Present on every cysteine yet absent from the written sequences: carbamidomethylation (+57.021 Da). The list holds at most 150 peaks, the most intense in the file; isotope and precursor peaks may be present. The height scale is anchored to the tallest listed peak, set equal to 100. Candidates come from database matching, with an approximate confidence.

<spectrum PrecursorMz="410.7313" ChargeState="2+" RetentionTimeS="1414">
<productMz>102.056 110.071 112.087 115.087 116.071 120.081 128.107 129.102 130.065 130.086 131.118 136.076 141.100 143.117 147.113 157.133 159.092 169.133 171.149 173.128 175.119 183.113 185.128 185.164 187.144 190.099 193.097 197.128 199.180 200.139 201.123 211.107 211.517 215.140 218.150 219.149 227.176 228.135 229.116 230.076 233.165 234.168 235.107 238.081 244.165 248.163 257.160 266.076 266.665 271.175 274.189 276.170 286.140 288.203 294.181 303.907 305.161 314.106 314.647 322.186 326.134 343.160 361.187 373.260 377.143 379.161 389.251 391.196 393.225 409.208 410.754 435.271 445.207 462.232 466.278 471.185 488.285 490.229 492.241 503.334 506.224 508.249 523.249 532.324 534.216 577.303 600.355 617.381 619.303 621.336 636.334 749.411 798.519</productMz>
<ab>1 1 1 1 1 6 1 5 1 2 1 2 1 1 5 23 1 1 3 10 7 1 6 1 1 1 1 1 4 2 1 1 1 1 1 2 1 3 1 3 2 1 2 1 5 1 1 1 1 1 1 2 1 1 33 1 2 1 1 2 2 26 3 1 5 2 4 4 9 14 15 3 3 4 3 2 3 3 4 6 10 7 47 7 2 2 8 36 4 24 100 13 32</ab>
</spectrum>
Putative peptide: ALLNDFK
Posterior probability: 95%
Theoretical neutral mass: 819.4491 Da
Intensity explained: 54%
Measured neutral mass: 819.448 Da
Matched peaks:
immonium F	120.081
y1-H2O	129.102
y1-NH3	130.086
y1	147.113
a2	157.133
b2	185.128
int. LL-CO	199.180
int. LN-CO	200.139
int. LL	227.176
int. LN	228.135
int. ND	230.076
y2-H2O	276.170
y2	294.181
int. LND	343.160
int. NDF	377.143
y3-H2O	391.196
int. LNDF	490.229
y4-NH3	506.224
y4	523.249
y5-NH3	619.303
y5	636.334
y6	749.411

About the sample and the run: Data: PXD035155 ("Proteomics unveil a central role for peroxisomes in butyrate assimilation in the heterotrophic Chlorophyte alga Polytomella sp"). Species of origin: Polytomella sp. SAG 198.80. The sample: strain: SAG 198.80; material: cells; medium: HAP medium with acetate (1 gC/L); time: exponential growth phase. Digestion protease: trypsin. Instrument of acquisition: Q Exactive HF.